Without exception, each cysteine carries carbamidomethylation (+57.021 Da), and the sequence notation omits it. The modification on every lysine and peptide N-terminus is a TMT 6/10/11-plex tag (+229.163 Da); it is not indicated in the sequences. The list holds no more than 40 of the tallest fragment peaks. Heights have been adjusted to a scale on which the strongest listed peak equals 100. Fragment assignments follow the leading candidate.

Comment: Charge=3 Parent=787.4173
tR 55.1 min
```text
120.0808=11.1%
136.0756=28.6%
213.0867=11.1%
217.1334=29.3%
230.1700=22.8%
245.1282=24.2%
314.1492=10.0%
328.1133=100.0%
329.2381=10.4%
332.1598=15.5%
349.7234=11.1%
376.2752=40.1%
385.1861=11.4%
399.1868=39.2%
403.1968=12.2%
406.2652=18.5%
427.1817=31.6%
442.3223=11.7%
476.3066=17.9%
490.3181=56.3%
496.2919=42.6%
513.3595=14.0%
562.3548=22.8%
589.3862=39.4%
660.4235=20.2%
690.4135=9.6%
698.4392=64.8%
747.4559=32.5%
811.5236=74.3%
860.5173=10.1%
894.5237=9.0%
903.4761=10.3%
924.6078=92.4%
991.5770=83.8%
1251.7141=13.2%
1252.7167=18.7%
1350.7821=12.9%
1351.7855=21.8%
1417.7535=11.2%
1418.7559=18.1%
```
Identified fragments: 120.0808: imm(F), 136.0756: imm(Y), 230.1700: whole tag, 376.2752: y_1+, 476.3066: b_2+, 562.3548: y_2+, 690.4135: y_3+, 860.5173: y_5+, 903.4761: b_6+
ID: FVPESNYTDAFGLQWK (90%)
Mods: only the fixed ones; Formula: C106[13C]8H164N22[15N]2O30; Matched intensity: 15%; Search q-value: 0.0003

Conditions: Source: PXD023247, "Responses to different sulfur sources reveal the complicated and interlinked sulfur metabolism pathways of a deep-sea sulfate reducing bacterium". The sample analysed here came from Oceanidesulfovibrio marinus. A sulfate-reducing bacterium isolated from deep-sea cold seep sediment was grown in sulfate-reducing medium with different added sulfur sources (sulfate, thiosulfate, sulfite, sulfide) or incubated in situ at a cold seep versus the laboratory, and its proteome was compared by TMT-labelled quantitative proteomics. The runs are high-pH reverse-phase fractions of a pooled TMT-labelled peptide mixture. Recorded for this sample: run type: fraction series; strain: CS1; material: cells. The proteins were cleaved with trypsin. The peptide ions were fragmented by HCD; the mass spectrometer was Q Exactive Plus.